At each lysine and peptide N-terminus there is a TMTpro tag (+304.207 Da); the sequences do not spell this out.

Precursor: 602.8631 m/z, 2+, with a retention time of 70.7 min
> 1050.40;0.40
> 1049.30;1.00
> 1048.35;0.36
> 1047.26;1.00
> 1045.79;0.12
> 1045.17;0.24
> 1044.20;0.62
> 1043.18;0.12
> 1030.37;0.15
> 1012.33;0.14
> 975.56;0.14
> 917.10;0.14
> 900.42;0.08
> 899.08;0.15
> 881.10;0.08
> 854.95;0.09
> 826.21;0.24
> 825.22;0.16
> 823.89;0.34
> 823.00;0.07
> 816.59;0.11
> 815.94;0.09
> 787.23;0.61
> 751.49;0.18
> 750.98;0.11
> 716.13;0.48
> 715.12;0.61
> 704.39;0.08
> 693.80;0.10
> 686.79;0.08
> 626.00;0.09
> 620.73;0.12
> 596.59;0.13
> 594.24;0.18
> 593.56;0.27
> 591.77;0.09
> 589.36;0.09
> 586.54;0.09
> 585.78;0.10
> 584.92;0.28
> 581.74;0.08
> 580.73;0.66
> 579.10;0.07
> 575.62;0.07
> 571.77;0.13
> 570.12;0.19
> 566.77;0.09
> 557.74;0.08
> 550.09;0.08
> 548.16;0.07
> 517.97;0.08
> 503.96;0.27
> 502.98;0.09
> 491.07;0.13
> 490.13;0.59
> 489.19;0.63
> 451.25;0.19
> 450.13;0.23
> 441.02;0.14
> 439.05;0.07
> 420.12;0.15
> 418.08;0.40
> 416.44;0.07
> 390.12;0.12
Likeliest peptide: LAPETTIR [high]
Molecular formula: C47[13C]7H94N12[15N]2O16 | Calculated monoisotopic mass: 1203.7148 Da | Mass error: -2.6 ppm | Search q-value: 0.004 | Peptide ends: one end was not made by the enzyme
Peak labels:
* 489.19 = b(2)
* 715.12 = b(4)
* 787.23 = y(7)
* 490.13 = y(4)
* 418.08 = b(1)
* 593.56 = p-18(2+)
* 1030.37 = b(7)
* 1012.33 = b(7)-18
* 491.07 = y(4) isotope
* 390.12 = a(1)

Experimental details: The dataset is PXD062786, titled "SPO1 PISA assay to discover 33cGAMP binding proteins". Biological source: Bacillus phage SPO1. The sample: material: phage-infected cell lysate; extract: soluble protein after heat treatment (PISA); multiplexed conditions: buffer control, 3′3′-cGAMP 200 µM, 3′3′-cGG 200 µM; heat gradient 48–58 °C. The proteins were cleaved with trypsin. Instrument and fragmentation method: Orbitrap Eclipse, CID. Fragment tolerance: 0.5 m/z.